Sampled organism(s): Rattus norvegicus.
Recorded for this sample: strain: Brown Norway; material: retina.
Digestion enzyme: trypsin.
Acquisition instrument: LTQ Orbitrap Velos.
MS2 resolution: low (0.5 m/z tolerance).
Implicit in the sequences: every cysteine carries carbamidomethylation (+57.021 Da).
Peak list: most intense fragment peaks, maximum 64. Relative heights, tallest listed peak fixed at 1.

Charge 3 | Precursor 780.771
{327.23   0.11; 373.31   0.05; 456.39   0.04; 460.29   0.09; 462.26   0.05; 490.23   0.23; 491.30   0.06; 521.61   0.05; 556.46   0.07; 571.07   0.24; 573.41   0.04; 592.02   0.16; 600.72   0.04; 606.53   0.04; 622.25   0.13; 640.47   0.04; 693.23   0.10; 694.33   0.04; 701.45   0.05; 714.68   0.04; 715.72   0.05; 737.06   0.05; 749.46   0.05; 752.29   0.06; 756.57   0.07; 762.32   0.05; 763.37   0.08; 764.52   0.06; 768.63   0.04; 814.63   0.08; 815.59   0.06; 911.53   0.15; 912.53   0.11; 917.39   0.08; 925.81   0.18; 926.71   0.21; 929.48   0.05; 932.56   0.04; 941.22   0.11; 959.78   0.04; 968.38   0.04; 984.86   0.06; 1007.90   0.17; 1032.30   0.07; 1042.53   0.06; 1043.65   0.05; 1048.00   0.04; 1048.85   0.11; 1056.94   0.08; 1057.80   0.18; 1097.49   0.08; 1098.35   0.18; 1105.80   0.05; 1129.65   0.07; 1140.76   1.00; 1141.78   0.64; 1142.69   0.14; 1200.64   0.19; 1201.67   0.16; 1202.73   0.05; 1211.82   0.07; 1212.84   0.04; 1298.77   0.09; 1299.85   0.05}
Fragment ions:
* 373.31 = y(3)
* 460.29 = y(4)
* 573.41 = y(5)
* 701.45 = y(6)
* 814.63 = y(7)
* 1140.76 = y(10)
* 571.07 = y(10)^2+
* 1211.82 = y(11)
* 606.53 = y(11)^2+
* 1298.77 = y(12)
* 1007.90 = y(19)^2+
* 327.23 = b(3)
* 490.23 = b(4)
* 911.53 = b(9)
* 1042.53 = b(10)
* 1129.65 = b(11)
* 1200.64 = b(12)
* 941.22 = b(18)^2+
* 1097.49 = b(21)^2+
* 592.02 = b(12)-H2O^2+
* 462.26 = a(4)
* 491.30 = b(4) isotope
* 912.53 = b(9) isotope
* 1141.78 = y(10) isotope
* 1201.67 = b(12) isotope
* 1212.84 = y(11) isotope
* 1299.85 = y(12) isotope
First choice: VQVYPPVGAMSAPTQLQLSLLK
Assignment confidence: near certain
Mods: none
Elemental formula: C107H178N26O30S
Monoisotopic mass: 2339.2923 Da
Explained intensity: 60%
Bond coverage: 12 of 21